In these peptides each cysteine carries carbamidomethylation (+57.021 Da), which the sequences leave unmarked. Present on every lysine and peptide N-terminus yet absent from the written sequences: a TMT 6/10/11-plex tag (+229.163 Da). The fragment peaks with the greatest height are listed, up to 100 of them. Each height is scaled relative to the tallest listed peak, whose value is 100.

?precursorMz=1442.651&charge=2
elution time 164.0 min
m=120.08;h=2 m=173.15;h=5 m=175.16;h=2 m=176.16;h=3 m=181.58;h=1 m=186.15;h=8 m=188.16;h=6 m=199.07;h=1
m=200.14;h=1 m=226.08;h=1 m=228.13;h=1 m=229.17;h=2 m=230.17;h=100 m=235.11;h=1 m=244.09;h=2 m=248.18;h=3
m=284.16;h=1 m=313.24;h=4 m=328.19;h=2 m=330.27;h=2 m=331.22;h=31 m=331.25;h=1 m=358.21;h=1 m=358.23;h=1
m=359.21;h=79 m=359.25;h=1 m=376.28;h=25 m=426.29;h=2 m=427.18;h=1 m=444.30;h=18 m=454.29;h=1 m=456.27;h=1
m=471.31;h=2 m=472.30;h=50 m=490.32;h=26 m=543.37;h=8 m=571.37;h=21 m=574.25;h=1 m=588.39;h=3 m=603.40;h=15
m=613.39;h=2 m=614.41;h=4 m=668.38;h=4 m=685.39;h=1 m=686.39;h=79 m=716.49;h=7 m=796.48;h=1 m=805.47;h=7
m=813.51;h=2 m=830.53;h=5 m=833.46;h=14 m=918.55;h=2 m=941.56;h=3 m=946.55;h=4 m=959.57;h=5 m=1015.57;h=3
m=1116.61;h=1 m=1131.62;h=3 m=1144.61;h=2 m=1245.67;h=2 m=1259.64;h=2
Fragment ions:
376.28: y(1) +K
490.32: y(2) +N
603.40: y(3) +L
716.49: y(4) +L
830.53: y(5) +N
959.57: y(6) +E
1131.62: y(8) +GD
1245.67: y(9) +N
359.21: b(1) +E
472.30: b(2) +L
571.37: b(3) +V
686.39: b(4) +D
833.46: b(5) +F
946.55: b(6) +L
359.25: y(1)-NH3
813.51: y(5)-NH3
941.56: y(6)-H2O
454.29: b(2)-H2O
668.38: b(4)-H2O
1015.57: b(7)-H3PO4
1144.61: b(8)-H3PO4
1259.64: b(9)-H3PO4
331.22: a(1)
444.30: a(2)
543.37: a(3)
805.47: a(5)
918.55: a(6)
200.14: int NL-CO
226.08: int EN-H2O
228.13: int NL
244.09: int EN
328.19: int LVD
120.08: Imm-F
230.17: cleaved tag
Best match: ELVDFLS[+79.9663]EDS[+79.9663]DNGDENLLNK
Posterior probability: 99%
Elemental formula: C111[13C]8H190N26[15N]2O50P2 | Monoisotopic mass: 2883.2870 Da | Share of listed intensity explained: 89% | Source protein: Eukaryotic translation initiation factor 3 subunit B (PF3D7_0517700, Q8I3T1) | Organism: Plasmodium falciparum | Measured neutral mass: 2883.287 Da

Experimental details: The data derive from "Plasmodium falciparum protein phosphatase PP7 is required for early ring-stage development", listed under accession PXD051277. Species sampled: Plasmodium falciparum 3D7. Enzymatic digestion was performed using trypsin. Acquisition: HCD on Orbitrap Eclipse.